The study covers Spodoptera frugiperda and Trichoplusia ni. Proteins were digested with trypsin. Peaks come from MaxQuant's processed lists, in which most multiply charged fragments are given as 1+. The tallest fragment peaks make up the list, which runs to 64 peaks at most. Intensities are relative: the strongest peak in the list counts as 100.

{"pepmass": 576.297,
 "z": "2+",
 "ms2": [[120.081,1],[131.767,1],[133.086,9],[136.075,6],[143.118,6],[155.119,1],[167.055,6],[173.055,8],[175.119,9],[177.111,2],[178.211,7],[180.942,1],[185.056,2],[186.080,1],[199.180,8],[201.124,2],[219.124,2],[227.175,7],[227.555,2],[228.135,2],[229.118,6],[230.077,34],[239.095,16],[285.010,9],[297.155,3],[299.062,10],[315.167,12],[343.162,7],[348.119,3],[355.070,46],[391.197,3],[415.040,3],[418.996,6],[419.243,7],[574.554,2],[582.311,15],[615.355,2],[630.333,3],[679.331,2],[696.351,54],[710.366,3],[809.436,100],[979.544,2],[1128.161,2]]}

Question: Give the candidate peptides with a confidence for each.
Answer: N[+0.9840]GGILNYMIR - high, 98%

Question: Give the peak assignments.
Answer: 175.119 (y1+), 419.243 (y3+), 582.311 (y4+), 696.351 (y5+), 809.436 (y6+), 979.544 (y8+), 173.055 (b2+), 230.077 (b3+), 343.162 (b4+), 679.331 (y5-NH3+), 315.167 (a4+), 199.180 (IL-CO internal), 227.175 (IL internal), 228.135 (LN internal), 391.197 (LNY internal), 136.075 (Y immonium)

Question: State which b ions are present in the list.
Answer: b2, b3 and b4.